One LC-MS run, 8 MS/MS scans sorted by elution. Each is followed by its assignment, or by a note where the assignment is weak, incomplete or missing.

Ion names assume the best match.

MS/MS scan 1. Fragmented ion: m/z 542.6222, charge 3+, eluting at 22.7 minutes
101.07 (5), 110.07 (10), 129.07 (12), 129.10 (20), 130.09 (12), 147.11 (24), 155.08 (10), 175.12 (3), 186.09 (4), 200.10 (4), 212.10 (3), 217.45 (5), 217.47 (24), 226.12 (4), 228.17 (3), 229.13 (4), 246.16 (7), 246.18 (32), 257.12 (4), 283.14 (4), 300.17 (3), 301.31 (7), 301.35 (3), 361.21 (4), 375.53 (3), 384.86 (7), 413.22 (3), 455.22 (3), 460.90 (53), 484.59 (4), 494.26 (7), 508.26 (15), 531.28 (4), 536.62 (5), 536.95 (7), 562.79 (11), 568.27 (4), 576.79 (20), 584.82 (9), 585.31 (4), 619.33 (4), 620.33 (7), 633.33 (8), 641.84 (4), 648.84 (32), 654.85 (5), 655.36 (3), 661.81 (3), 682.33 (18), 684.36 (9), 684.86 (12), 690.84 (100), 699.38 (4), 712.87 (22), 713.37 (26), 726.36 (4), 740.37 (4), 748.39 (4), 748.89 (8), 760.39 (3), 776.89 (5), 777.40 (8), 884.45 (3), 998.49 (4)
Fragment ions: 101.07 is a2 | 129.07 is b2 | 175.12 is y1 | 186.09 is GAG internal | 200.10 is b3 | 226.12 is GAP internal | 229.13 is y2-NH3 | 246.16 is y2 | 257.12 is b4 | 283.14 is GGAP internal | 531.28 is y5 | 584.82 is y13^2+ | 620.33 is y14^2+ | 648.84 is y15^2+ | 684.36 is y16^2+ | 684.86 is y16^2+ 13C | 699.38 is y7 | 712.87 is y17^2+ | 713.37 is y17^2+ 13C | 740.37 is b10 | 748.39 is y18^2+ | 748.89 is y18^2+ 13C | 776.89 is y19^2+ | 777.40 is y19^2+ 13C | 884.45 is y10
Hits:
#1 AGAGAGAGARGGAPAGVEAR picked at isotope +2 - highly likely, 90%
Mods: none
Molecular formula: C65H110N26O23
Backbone bonds with an ion: 12 of 19
Protein's organism: Mus musculus

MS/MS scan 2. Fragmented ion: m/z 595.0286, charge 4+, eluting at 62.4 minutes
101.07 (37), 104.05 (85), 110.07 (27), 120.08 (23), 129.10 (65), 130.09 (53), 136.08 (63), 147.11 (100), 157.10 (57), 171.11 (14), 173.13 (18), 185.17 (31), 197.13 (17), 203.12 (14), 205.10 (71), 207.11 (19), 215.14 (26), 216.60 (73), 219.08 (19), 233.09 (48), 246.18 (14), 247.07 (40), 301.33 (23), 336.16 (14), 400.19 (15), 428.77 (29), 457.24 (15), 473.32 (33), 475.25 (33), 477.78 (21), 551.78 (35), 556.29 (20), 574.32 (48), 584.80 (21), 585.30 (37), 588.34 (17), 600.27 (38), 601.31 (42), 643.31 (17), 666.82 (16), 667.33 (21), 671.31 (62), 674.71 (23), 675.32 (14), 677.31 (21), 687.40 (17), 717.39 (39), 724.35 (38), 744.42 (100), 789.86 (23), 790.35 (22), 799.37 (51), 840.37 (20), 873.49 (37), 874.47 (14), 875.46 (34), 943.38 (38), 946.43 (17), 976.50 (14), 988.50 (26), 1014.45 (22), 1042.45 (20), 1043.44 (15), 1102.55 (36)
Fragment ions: 101.07 is Q immonium | 104.05 is M immonium | 129.10 is y1-H2O | 130.09 is y1-NH3 | 147.11 is y1 | 336.16 is b6^2+ | 400.19 is b7^2+ | 473.32 is y4 | 551.78 is y10^2+ | 588.34 is y5 | 600.27 is b5 | 601.31 is y11^2+ | 643.31 is a6 | 666.82 is y12^2+ | 671.31 is b6 | 717.39 is y6 | 724.35 is y13^2+ | 789.86 is y14^2+ | 799.37 is b7 | 873.49 is y8 | 988.50 is y9 | 1102.55 is y10
Hits:
#1 N[Deamidated]QREAAQMDMVNDGVEDLRGK - more likely than not, 70%
#2 NQ[Deamidated]REAAQMDMVNDGVEDLRGK - less likely, 15%
#3 none of these - less likely, 15%
The doubt is over which residue is modified.
Protein's organism: Mus musculus

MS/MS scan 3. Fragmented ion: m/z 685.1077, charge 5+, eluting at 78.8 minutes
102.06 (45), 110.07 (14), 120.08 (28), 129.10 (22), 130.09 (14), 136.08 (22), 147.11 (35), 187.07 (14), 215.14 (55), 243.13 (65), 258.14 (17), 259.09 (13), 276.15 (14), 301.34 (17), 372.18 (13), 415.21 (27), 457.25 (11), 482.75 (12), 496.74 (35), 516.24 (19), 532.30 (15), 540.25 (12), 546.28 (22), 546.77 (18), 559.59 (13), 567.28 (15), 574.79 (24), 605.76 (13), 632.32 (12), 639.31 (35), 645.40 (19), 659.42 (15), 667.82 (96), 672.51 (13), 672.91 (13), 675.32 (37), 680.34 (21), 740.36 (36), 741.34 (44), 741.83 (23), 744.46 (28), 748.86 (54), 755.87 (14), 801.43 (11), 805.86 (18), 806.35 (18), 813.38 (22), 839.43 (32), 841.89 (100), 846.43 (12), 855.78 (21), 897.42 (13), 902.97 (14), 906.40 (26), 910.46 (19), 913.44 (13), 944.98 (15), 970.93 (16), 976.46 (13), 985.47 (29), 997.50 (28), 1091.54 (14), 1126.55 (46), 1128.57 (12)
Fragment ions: 102.06 is E immonium | 110.07 is H immonium | 120.08 is F immonium | 129.10 is y1-H2O | 130.09 is y1-NH3 | 136.08 is Y immonium | 147.11 is y1 | 187.07 is GE internal | 215.14 is LE-CO internal | 243.13 is LE internal | 258.14 is y2-H2O | 259.09 is EE internal | 276.15 is y2 | 415.21 is b6^2+ | 496.74 is b7^2+ | 546.28 is b8^2+ | 567.28 is y10^2+ | 574.79 is b9^2+ | 639.31 is b10^2+ | 667.82 is b11^2+ | 675.32 is y12^2+ | 741.34 is b12^2+ | 748.86 is y13^2+ | 805.86 is b13^2+ | 813.38 is y14^2+ | 841.89 is y15^2+ | 906.40 is y16^2+ | 970.93 is y17^2+ | 1091.54 is b8
Hits:
#1 RAFVHW[Dioxidation]YVGEGM[Oxidation]EEGEFSEAREDMAALEK - highly likely, 85%
#2 none of these - less likely, 15%
Mods: dioxidation on W6 and oxidation on M12
Molecular formula: C148H217N39O51S2
Backbone bonds with an ion: 15 of 28

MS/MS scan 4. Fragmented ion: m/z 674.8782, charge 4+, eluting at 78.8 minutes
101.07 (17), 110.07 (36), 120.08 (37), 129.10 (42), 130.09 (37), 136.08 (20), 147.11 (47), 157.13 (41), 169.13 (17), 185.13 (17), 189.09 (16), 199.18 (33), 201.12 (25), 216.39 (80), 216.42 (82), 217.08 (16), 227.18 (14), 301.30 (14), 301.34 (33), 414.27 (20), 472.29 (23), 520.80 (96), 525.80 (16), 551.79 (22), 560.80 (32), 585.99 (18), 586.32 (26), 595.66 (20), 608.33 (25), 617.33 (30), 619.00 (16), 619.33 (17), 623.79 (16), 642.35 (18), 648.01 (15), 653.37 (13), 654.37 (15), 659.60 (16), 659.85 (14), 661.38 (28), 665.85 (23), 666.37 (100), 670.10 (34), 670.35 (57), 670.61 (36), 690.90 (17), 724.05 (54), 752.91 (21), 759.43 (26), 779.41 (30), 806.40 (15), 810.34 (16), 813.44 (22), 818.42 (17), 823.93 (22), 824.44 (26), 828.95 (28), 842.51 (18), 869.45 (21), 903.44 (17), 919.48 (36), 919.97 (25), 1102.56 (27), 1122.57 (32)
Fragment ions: 110.07 is H immonium | 129.10 is y1-H2O | 130.09 is y1-NH3 | 147.11 is y1 | 414.27 is y4 | 520.80 is b9^2+ | 525.80 is y10^2+ | 619.00 is b17^3+ | 648.01 is b18^3+ | 690.90 is b13^2+ | 724.05 is b20^3+ | 759.43 is b14^2+ | 828.95 is y16^2+ | 842.51 is y8 | 919.48 is b17-NH3^2+
Hits:
#1 EGSLRIIRN[Deamidated]GIGIHEHASIDLPGIK - highly likely, 85%
#2 none of these - less likely, 15%
Mods: deamidation on N9
Molecular formula: C118H198N36O36
Backbone bonds with an ion: 9 of 24
Protein's organism: Mus musculus

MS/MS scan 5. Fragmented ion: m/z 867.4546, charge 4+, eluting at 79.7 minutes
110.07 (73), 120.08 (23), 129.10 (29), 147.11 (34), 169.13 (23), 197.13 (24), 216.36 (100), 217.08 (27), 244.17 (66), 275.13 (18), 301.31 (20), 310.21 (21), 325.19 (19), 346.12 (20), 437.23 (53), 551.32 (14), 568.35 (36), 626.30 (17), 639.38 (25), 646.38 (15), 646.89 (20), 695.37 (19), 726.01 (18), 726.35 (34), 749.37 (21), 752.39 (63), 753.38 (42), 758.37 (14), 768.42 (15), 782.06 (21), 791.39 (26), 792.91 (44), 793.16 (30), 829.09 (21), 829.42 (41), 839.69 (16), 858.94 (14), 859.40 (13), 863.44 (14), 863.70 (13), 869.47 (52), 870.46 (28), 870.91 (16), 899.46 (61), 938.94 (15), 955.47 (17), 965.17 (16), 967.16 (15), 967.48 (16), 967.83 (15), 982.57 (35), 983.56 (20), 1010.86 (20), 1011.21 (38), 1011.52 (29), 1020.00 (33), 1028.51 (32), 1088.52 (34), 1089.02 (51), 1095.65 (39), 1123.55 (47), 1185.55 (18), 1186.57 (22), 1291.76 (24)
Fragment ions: 110.07 is H immonium | 120.08 is F immonium | 129.10 is y1-H2O | 147.11 is y1 | 169.13 is PV-CO internal | 197.13 is PV internal | 244.17 is y2 | 275.13 is HH internal | 310.21 is PVL internal | 325.19 is PLN internal | 437.23 is b3 | 551.32 is y5-NH3 | 568.35 is y5 | 639.38 is y6 | 646.38 is y12^2+ | 646.89 is y12^2+ 13C | 726.01 is b17^3+ | 726.35 is b17^3+ 13C | 749.37 is b11^2+ | 758.37 is b18^3+ | 768.42 is y7 | 791.39 is b19^3+ | 829.09 is b20^3+ | 829.42 is b20^3+ 13C | 869.47 is y8 | 955.47 is b15^2+ | 965.17 is y25^3+ | 967.16 is b24^3+ | 982.57 is y9 | 1010.86 is y26^3+ | 1020.00 is b16^2+ | 1088.52 is b17^2+ | 1089.02 is b17^2+ 13C | 1095.65 is y10 | 1186.57 is b19^2+ | 1291.76 is y12
Hits:
#1 IWHHTFYNELRVAP[Oxidation]EEHPVLLTEAPLNPK - about even, 55%
#2 IWHH[Oxidation]TFYNELRVAPEEHPVLLTEAPLNPK - less likely, 10%
#3 none of these - less likely, 35%
The doubt is over which residue is modified.

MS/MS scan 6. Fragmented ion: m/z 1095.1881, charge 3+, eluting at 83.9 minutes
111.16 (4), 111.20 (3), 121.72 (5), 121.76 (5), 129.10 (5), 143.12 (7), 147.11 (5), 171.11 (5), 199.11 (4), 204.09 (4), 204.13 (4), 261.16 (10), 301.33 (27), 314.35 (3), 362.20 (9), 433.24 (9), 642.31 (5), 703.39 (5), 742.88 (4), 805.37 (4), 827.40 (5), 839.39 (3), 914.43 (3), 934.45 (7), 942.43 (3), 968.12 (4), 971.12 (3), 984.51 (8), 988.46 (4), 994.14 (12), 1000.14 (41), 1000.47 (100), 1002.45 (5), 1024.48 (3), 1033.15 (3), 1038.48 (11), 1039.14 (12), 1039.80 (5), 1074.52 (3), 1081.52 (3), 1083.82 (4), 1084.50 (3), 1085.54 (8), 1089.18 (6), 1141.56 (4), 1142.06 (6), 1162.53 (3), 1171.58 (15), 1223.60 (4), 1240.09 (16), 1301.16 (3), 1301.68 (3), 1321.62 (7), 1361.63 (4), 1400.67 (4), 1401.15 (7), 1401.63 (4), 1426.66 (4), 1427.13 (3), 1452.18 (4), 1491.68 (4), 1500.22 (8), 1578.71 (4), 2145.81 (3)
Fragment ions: 129.10 is y1-H2O | 143.12 is a2 | 147.11 is y1 | 171.11 is b2 | 204.13 is y2 | 261.16 is y3 | 362.20 is y4 | 433.24 is y5 | 642.31 is b7 | 742.88 is y13^2+ | 805.37 is b8 | 839.39 is y8 | 942.43 is b9 | 984.51 is y17^2+ | 1000.14 is y27^3+ | 1000.47 is y27^3+ 13C | 1002.45 is y9 | 1038.48 is y28^3+ | 1084.50 is y10-NH3 | 1085.54 is y19^2+ | 1089.18 is precursor-H2O^3+ | 1141.56 is b21^2+ | 1142.06 is b21^2+ 13C | 1171.58 is y21^2+ | 1240.09 is y22^2+ | 1321.62 is y23^2+ | 1361.63 is b24^2+ | 1400.67 is y25^2+
Hits:
#1 GIDPTGTYHGDSDLQLERINVYYNEATGGK - almost certain, 99%
Mods: none
Molecular formula: C142H215N39O51
Backbone bonds with an ion: 17 of 29
Protein's organism: Mus musculus

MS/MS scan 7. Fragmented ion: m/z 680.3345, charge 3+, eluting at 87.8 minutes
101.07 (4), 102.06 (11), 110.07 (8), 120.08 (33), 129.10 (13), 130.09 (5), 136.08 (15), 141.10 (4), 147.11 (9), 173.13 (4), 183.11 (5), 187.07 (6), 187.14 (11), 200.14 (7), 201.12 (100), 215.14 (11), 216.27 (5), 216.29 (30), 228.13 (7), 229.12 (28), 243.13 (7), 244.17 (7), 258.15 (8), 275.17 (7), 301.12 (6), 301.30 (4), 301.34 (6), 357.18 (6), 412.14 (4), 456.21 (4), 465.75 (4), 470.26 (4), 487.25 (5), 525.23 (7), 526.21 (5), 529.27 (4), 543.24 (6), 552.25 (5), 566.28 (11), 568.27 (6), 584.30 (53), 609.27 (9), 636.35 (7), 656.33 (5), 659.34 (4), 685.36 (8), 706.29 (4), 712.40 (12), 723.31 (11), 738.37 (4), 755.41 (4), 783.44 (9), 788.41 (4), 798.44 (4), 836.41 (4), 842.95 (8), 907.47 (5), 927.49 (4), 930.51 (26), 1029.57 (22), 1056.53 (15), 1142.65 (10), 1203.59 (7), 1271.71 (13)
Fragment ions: 102.06 is E immonium | 110.07 is H immonium | 120.08 is F immonium | 552.25 is y5 | 609.27 is y6 | 685.36 is b6 | 706.29 is y7-NH3 | 723.31 is y7 | 798.44 is b7 | 836.41 is y8 | 927.49 is b8 | 1056.53 is b9 | 1203.59 is b10
Hits:
#1 TNRLAELEEFINGPNNAH - highly likely, 90%
Mods: none
Molecular formula: C87H135N27O30
Backbone bonds with an ion: 8 of 17

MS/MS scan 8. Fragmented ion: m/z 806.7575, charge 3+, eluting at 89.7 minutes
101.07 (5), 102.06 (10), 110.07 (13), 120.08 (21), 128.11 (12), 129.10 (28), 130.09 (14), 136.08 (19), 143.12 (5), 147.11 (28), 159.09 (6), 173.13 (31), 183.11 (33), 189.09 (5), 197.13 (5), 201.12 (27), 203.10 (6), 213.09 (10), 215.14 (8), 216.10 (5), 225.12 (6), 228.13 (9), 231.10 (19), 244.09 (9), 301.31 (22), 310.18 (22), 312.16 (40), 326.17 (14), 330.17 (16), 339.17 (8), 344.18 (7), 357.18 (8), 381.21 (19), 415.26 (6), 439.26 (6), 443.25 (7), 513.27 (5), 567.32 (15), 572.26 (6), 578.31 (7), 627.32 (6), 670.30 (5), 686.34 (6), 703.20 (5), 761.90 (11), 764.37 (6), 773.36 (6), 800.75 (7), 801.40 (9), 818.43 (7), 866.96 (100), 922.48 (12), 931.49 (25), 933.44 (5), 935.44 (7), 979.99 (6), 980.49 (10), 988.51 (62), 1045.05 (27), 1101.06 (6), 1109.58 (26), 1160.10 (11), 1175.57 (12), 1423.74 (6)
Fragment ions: 102.06 is E immonium | 129.10 is y1-H2O | 130.09 is y1-NH3 | 136.08 is Y immonium | 147.11 is y1 | 173.13 is a2 | 183.11 is b2-H2O | 201.12 is b2 | 203.10 is TE-CO internal | 213.09 is TE-H2O internal | 216.10 is NE-CO internal | 228.13 is LN internal | 231.10 is TE internal | 244.09 is NE internal | 310.18 is y2 | 312.16 is b3-H2O | 326.17 is TEL-H2O internal | 330.17 is b3 | 339.17 is ELN-H2O internal | 344.18 is TEL internal | 357.18 is ELN internal | 381.21 is y3 | 415.26 is a4 | 443.25 is b4 | 567.32 is y5 | 670.30 is PLSNEE internal | 686.34 is b6 | 761.90 is y13^2+ | 800.75 is precursor-H2O^3+ | 818.43 is y14^2+ | 866.96 is y15^2+ | 922.48 is y16-H2O^2+ | 931.49 is y16^2+ | 979.99 is y17-NH3^2+ | 980.49 is y17-NH3^2+ 13C | 988.51 is y17^2+ | 1045.05 is y18^2+ | 1101.06 is y19-NH3^2+ | 1109.58 is y19^2+ | 1160.10 is y20^2+
Hits:
#1 VTELNEPLSNEERNLLSVAYK - almost certain, 99%
Mods: none
Molecular formula: C105H172N28O37
Backbone bonds with an ion: 12 of 20
Protein's organism: Mus musculus

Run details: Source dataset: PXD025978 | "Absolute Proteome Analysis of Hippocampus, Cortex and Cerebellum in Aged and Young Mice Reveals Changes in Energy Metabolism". Sample source (organism): Mus musculus. Experimental condition: strain: C57BL/10J; extract: SDS lysate, MED FASP LysC and trypsin digest. The proteins were cleaved with trypsin. Instrument used: Q Exactive HF. Fragmentation used: HCD.